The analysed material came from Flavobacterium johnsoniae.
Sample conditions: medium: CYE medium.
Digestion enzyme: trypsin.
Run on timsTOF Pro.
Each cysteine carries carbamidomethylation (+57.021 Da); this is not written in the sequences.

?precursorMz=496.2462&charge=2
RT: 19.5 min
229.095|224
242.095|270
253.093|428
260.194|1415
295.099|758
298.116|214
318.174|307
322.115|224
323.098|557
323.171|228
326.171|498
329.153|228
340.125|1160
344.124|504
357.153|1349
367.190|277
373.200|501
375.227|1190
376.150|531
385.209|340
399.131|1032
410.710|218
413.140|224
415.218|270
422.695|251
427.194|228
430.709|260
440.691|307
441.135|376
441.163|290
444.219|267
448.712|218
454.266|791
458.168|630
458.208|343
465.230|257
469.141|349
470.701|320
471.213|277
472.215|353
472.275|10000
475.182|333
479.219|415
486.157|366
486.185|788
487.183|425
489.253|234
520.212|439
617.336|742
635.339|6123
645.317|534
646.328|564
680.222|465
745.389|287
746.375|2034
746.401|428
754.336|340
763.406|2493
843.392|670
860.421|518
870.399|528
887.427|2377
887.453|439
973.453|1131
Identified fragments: [(260.194, "y2 +LK"), (375.227, "y3 +D"), (472.275, "y4 +P"), (635.339, "y5 +Y"), (318.174, "y5 2+"), (763.406, "y6 +Q"), (229.095, "b2 +NN"), (357.153, "b3 +Q"), (520.212, "b4 +Y"), (454.266, "y4-H2O"), (617.336, "y5-H2O"), (745.389, "y6-H2O"), (746.375, "y6-NH3"), (373.200, "y6-H2O 2+"), (860.421, "y7-NH3"), (430.709, "y7-NH3 2+"), (340.125, "b3-NH3"), (329.153, "a3"), (326.171, "internal-PDL"), (376.150, "internal-YPD")]
Possible sequences:
- NNQYPDLK [firm]
Calculated monoisotopic mass: 990.4771 Da; Error: +0.8 ppm; Matched intensity: 61%; Cleavages seen: 5 of 7; Order taken from the database: L7-K8